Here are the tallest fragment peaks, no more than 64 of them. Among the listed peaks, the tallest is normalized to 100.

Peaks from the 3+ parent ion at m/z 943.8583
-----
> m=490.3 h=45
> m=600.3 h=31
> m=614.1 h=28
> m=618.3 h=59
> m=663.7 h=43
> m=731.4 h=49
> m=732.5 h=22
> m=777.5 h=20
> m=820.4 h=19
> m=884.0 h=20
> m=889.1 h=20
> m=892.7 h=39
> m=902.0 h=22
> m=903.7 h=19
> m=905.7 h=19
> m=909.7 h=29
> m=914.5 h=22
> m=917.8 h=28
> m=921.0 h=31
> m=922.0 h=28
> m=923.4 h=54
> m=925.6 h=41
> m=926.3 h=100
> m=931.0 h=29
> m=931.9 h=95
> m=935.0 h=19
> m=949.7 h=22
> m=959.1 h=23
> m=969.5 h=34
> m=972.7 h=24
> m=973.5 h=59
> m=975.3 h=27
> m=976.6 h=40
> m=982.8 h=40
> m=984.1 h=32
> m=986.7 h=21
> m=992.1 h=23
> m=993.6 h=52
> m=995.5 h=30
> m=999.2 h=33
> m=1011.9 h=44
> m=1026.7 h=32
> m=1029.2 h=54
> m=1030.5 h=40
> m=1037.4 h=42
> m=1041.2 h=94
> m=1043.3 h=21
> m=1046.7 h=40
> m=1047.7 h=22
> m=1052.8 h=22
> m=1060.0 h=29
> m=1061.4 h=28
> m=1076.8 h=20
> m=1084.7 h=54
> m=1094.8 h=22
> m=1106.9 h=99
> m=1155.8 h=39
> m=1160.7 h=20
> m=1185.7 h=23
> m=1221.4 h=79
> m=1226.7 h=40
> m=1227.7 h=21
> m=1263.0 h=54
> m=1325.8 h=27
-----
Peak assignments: b19++ 1106.9, b18-H2O++ 1041.2, b21++ 1221.4, y5 618.3, b8 1084.7, b17++ 993.6, y6 731.4, y4 490.3, y9 1046.7, b10 1226.7, b15++ 892.7, b9 1155.8, b10++ 614.1, b11 1325.8, y9 iso1 1047.7, y6 iso1 732.5, y8-NH3 914.5, b10 iso1 1227.7, b13++ 777.5
Proposed sequence: (tmt)-ILVLDEATAAVDLETDSLIQTTIR, strong, 90%
Calculated mass: 2828.5586 Da
Order not fixed by the main ion series: I1-T8, D12-L13, E14-T15, D16-S17, T22-R24

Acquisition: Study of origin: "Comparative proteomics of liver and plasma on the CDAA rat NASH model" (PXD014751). Organism of origin: Rattus norvegicus. Conditions of this sample: strain: Han Wistar (RjHan:WI); time: 12 weeks on diet; diet: CDAA and CSAA animals mixed in one TMT plex. The peptides result from digestion with trypsin. Fragmentation was carried out by CID, with Orbitrap Fusion Lumos as the instrument. Fragment masses are of low resolution, good to about 0.5 m/z.